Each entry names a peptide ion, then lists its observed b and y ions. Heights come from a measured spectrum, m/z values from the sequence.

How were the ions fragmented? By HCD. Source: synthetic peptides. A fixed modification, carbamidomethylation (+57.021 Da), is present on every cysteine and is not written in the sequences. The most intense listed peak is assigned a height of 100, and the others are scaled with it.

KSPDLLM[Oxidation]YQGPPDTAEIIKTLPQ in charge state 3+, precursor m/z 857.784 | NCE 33
mass=244.129;height=100 y2
mass=147.076;height=28 y1
mass=699.440;height=9 y6
mass=711.896;height=8 y13^2
mass=1149.561;height=8 b10
mass=654.382;height=7 b6
mass=801.417;height=7 b7
mass=1092.539;height=6 b9
mass=216.134;height=4 b2
mass=357.213;height=4 y3
mass=428.214;height=4 b4
mass=541.298;height=4 b5
mass=575.284;height=4 b10^2
mass=812.524;height=4 y7
mass=880.414;height=4 b16^2
mass=941.567;height=4 y8
mass=964.481;height=4 b8
mass=401.212;height=2 b7^2
mass=780.374;height=2 b14^2
mass=815.893;height=1 b15^2
mass=1012.604;height=1 y9
mass=1108.069;height=1 b20^2

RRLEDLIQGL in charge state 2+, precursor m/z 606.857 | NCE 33
mass=335.685;height=100 b5^2
mass=512.799;height=61 b8^2
mass=392.227;height=34 b6^2
mass=448.769;height=33 b7^2
mass=670.363;height=27 b5
mass=541.309;height=21 b9^2
mass=317.182;height=18 y3
mass=132.102;height=13 y1
mass=189.123;height=11 y2
mass=896.531;height=10 b7
mass=783.447;height=7 b6
mass=555.336;height=6 b4
mass=543.350;height=4 y5
mass=313.210;height=3 b2
mass=430.266;height=3 y4
mass=1024.590;height=2 b8

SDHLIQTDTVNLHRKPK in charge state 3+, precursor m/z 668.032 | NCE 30
mass=775.444;height=100 y13^2
mass=831.986;height=66 y14^2
mass=340.125;height=59 b3
mass=453.209;height=38 b4
mass=718.902;height=31 y12^2
mass=546.835;height=25 y9^2
mass=566.293;height=19 b5
mass=654.873;height=16 y11^2
mass=244.166;height=12 y2
mass=665.421;height=12 y5
mass=446.777;height=9 y7^2
mass=528.362;height=6 y4
mass=778.505;height=6 y6
mass=879.966;height=6 b15^2
mass=892.548;height=6 y7
mass=900.516;height=6 y15^2
mass=910.427;height=6 b8
mass=1011.474;height=6 b9

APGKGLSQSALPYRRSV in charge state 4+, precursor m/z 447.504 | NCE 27
mass=572.657;height=100 y16^3
mass=524.799;height=71 y9^2
mass=540.306;height=52 y15^3
mass=717.397;height=36 y13^2
mass=481.283;height=17 y8^2
mass=588.828;height=17 y10^2
mass=632.344;height=16 y11^2
mass=445.764;height=7 y7^2
mass=521.298;height=7 y14^3
mass=809.955;height=7 y15^2
mass=389.222;height=6 y6^2
mass=169.097;height=4 b2
mass=688.886;height=4 y12^2
mass=524.319;height=3 b6
mass=781.444;height=3 y14^2
mass=611.351;height=1 b7

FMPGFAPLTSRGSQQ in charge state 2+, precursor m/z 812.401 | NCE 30
mass=973.506;height=100 y9
mass=673.347;height=75 y13^2
mass=1044.543;height=24 y10
mass=1345.686;height=18 y13
mass=487.257;height=9 y9^2
mass=763.369;height=8 y7
mass=147.076;height=7 y1
mass=1248.633;height=7 y12
mass=279.116;height=6 b2
mass=575.290;height=5 y5
mass=662.322;height=5 y6
mass=1191.612;height=5 y11
mass=651.296;height=4 b6
mass=876.453;height=4 y8
mass=522.775;height=3 y10^2
mass=580.259;height=2 b5
mass=738.867;height=2 y14^2
mass=739.366;height=2 b14^2

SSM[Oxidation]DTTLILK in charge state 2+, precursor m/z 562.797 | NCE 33
mass=803.487;height=100 y7
mass=260.197;height=69 y2
mass=147.113;height=55 y1
mass=688.460;height=43 y6
mass=587.413;height=30 y5
mass=950.523;height=30 y8
mass=373.281;height=29 y3
mass=175.071;height=27 b2
mass=486.365;height=18 y4
mass=475.765;height=14 y8^2
mass=519.281;height=8 y9^2
mass=322.107;height=5 b3
mass=437.134;height=5 b4
mass=752.313;height=4 b7
mass=639.229;height=3 b6
mass=865.397;height=2 b8
mass=1037.555;height=2 y9

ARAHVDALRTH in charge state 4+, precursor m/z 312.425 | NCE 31
mass=436.242;height=100 b4
mass=156.077;height=73 y1
mass=299.183;height=57 b3
mass=712.374;height=51 y6
mass=325.672;height=41 b6^2
mass=526.310;height=39 y4
mass=218.624;height=36 b4^2
mass=597.347;height=36 y5
mass=228.146;height=34 b2
mass=356.690;height=27 y6^2
mass=413.226;height=25 y3
mass=257.124;height=17 y2
mass=361.191;height=11 b7^2
mass=263.658;height=8 y4^2
mass=316.839;height=8 y8^3
mass=129.066;height=6 y2^2
mass=330.858;height=6 b9^3
mass=650.337;height=5 b6
mass=811.442;height=5 y7
mass=241.130;height=4 b7^3
mass=268.159;height=4 b5^2
mass=406.225;height=4 y7^2
mass=474.754;height=2 y8^2

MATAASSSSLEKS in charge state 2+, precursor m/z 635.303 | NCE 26
mass=895.437;height=100 y9
mass=824.400;height=99 y8
mass=203.085;height=75 b2
mass=1067.521;height=75 y11
mass=966.474;height=58 y10
mass=304.133;height=50 b3
mass=534.264;height=39 y11^2
mass=737.368;height=35 y7
mass=234.145;height=32 y2
mass=375.170;height=23 b4
mass=446.207;height=23 b5
mass=1138.559;height=20 y12
mass=650.336;height=15 y6
mass=363.187;height=14 y3
mass=1036.462;height=10 b11
mass=563.304;height=9 y5
mass=476.271;height=6 y4
mass=533.239;height=6 b6
mass=569.783;height=6 y12^2
mass=582.782;height=5 b12^2
mass=448.222;height=3 y9^2
mass=483.741;height=3 y10^2
mass=620.271;height=3 b7
mass=794.335;height=2 b9
mass=907.419;height=2 b10
mass=707.303;height=1 b8

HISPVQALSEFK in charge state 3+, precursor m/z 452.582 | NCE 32
mass=338.182;height=100 b3
mass=534.303;height=78 b5
mass=510.256;height=69 y4
mass=294.181;height=65 y2
mass=694.377;height=65 y6
mass=251.150;height=54 b2
mass=435.235;height=42 b4
mass=147.113;height=39 y1
mass=623.340;height=35 y5
mass=218.121;height=21 b4^2
mass=822.436;height=18 y7
mass=662.362;height=15 b6
mass=733.399;height=12 b7
mass=331.685;height=9 b6^2
mass=423.224;height=9 y3
mass=267.655;height=7 b5^2
mass=367.203;height=4 b7^2

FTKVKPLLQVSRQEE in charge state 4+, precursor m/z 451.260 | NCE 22
mass=552.321;height=100 y14^3
mass=528.334;height=52 b9^2
mass=648.295;height=26 y5
mass=148.060;height=24 y1
mass=464.305;height=22 b8^2
mass=509.312;height=18 b13^3
mass=352.559;height=16 b9^3
mass=577.868;height=12 b10^2
mass=561.263;height=10 y4
mass=407.763;height=8 b7^2
mass=466.626;height=8 b12^3
mass=747.363;height=8 y6
mass=249.123;height=6 b2
mass=414.592;height=6 b11^3
mass=374.185;height=2 y6^2
mass=476.287;height=2 b4

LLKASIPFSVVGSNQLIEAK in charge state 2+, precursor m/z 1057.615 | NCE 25
mass=1488.806;height=100 y14
mass=626.424;height=73 b6
mass=959.516;height=13 y9
mass=426.307;height=10 b4
mass=513.340;height=10 b5
mass=944.531;height=10 y18^2
mass=347.193;height=7 y3
mass=1155.714;height=7 b11
mass=1244.684;height=7 y12
mass=1688.922;height=7 y16
mass=1759.959;height=7 y17
mass=218.150;height=3 y2
mass=460.277;height=3 y4
mass=1056.645;height=3 b10
mass=1601.890;height=3 y15

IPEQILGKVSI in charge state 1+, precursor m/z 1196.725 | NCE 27
mass=978.598;height=100 b9
mass=879.530;height=61 b8
mass=581.329;height=46 b5
mass=694.413;height=34 b6
mass=1065.630;height=28 b10
mass=468.245;height=26 b4
mass=751.435;height=15 b7
mass=1083.641;height=14 y10
mass=616.403;height=11 y6
mass=503.319;height=9 y5
mass=729.487;height=5 y7
mass=857.545;height=5 y8
mass=986.588;height=5 y9
mass=446.297;height=4 y4

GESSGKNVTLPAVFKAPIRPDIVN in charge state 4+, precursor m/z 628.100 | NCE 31
mass=133.061;height=100 y1
mass=768.948;height=42 y14^2
mass=722.395;height=34 b21^3
mass=684.053;height=26 b20^3
mass=793.113;height=25 b23^3
mass=760.090;height=24 b22^3
mass=187.071;height=13 b2
mass=923.531;height=12 y8
mass=860.411;height=10 b9
mass=973.495;height=10 b10
mass=775.109;height=9 y22^3
mass=876.014;height=9 y16^2
mass=994.568;height=9 y9
mass=825.490;height=7 y15^2
mass=430.709;height=6 b9^2
mass=232.129;height=5 y2
mass=571.296;height=5 b12^2
mass=713.394;height=5 y6
mass=1139.631;height=5 b22^2
mass=660.295;height=4 b7
mass=793.930;height=4 b16^2
mass=620.830;height=3 b13^2
mass=684.904;height=3 y12^2
mass=698.081;height=3 y19^3
mass=720.422;height=3 y13^2
mass=925.549;height=3 y17^2
mass=1122.663;height=3 y10
mass=1269.731;height=3 y11
mass=274.103;height=2 b3
mass=487.251;height=2 b10^2
mass=535.777;height=2 b11^2
mass=546.252;height=2 b6
mass=557.293;height=2 y5
mass=746.099;height=2 y21^3
mass=1141.585;height=2 b12
mass=1240.653;height=2 b13
mass=380.185;height=1 b8^2
mass=512.968;height=1 y14^3
mass=584.345;height=1 y16^3
mass=694.364;height=1 b14^2